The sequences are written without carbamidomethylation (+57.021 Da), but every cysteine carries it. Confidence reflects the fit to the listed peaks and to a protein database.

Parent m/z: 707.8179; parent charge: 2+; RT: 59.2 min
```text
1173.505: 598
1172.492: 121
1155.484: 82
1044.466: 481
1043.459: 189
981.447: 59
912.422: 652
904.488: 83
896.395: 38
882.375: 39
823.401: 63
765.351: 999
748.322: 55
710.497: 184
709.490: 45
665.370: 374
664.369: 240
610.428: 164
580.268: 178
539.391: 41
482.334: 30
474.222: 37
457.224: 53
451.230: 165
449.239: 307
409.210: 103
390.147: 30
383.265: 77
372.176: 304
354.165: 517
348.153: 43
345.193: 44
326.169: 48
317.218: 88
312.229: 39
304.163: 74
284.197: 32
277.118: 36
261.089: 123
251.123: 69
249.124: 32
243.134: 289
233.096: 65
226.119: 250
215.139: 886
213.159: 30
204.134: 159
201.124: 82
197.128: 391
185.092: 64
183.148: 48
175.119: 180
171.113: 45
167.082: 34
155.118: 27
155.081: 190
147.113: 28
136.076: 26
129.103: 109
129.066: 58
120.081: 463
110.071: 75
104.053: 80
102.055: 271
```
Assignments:
102.055,a_1
104.053,immonium M
120.081,immonium F
175.119,y_1
215.139,a_2
233.096,internal EM-CO
243.134,b_2
249.124,internal EF-CO
261.089,internal EM
277.118,internal EF
304.163,y_2
354.165,b_3-H2O
372.176,b_3
451.230,y_3
580.268,y_4
748.322,y_6-NH3
765.351,y_6
912.422,y_7
1043.459,y_8
1155.484,y_9-NH3
1172.492,y_9
Candidate peptides:
1. EIEMFGQEFER | firm
Mass error: -1.6 ppm | Share of listed intensity explained: 53% | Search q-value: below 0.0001 | Protein match: leucine--tRNA ligase (SMACR_08166, A0A8S8ZKG9) | Protein positions: 138-148 | Taxon: Sordaria macrospora
Looks chimeric with: KVVLVAVPGAFTPTCQQQHVPSYLGK/4 at m/z 706.89, with y_1 147.113, y_2 204.134, y_3 317.218, b_5 539.391, b_6 610.428, y_6 664.369

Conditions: Species: Sordaria macrospora. Conditions of this sample: strain: R19027 (wild type); genotype: wild type; genome: PRJNA391581; material: mycelium; time: 7 days; medium: BMM liquid medium; method: trypsin digestion, pH 8. The proteins had been digested by trypsin.